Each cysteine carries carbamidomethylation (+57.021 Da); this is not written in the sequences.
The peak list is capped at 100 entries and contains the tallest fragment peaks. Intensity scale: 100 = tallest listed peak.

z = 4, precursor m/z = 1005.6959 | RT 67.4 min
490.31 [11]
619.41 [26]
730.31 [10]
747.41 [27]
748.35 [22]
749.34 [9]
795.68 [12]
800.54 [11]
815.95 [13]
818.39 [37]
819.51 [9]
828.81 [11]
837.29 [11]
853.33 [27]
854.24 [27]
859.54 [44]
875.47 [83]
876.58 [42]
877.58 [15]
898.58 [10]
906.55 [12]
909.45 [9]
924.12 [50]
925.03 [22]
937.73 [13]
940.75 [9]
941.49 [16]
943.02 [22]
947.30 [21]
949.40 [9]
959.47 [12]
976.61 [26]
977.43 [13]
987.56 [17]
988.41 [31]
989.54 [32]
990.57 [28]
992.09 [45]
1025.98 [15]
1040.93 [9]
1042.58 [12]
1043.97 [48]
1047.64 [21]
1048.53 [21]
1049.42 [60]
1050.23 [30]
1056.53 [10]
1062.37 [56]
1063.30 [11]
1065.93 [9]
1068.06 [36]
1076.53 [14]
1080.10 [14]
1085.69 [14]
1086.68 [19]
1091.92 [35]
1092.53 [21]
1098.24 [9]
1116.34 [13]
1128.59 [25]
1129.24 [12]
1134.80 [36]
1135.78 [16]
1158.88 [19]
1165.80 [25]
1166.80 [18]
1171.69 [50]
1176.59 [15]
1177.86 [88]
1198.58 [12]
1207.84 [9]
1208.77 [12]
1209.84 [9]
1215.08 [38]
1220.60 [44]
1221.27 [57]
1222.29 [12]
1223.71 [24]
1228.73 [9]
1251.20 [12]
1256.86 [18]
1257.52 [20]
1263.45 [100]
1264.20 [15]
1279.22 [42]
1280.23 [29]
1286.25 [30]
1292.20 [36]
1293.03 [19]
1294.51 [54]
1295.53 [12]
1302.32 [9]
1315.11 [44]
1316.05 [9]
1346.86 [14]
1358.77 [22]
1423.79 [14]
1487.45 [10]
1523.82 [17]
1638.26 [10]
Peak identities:
  490.31 y4
  619.41 y5
  747.41 y6
  818.39 y7
  875.47 y8
  976.61 y9
  1047.64 y10
  1176.59 y11
  859.54 b15²⁺
  924.12 b16²⁺
  1165.80 b21²⁺
  1279.22 b23²⁺
  1049.42 b29³⁺
  1091.92 b31³⁺
  1134.80 b32³⁺
  1177.86 b33³⁺
  1220.60 b34³⁺
  1292.20 b36³⁺
  730.31 y6-NH3
  959.47 y9-NH3
  1487.45 b27²⁺ or y28-H2O²⁺
  819.51 y7 iso1
  876.58 y8 iso1
  977.43 y9 iso1
Peptide candidates:
  DEGKNENLEESKQSEEPADEANIASEEATGAQEQQSK [99%]
Chemical formula: C160H255N47O74 | Monoisotopic mass: 4018.7635 Da | Error: -2.2 ppm | Matched intensity: 34% | Cleavages seen: 14 of 36 | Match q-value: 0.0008 | Residues whose order the peaks leave open: D1-E15, P17-A21, N22-I23, A24-E26, Q35-S36

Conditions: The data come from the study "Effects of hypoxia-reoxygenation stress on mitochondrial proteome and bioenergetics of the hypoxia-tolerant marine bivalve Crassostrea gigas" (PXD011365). Sample origin: Magallana gigas. Peptides were generated by digestion with trypsin. Ion dissociation was performed by CID. MS2 resolution: low (0.5 m/z tolerance).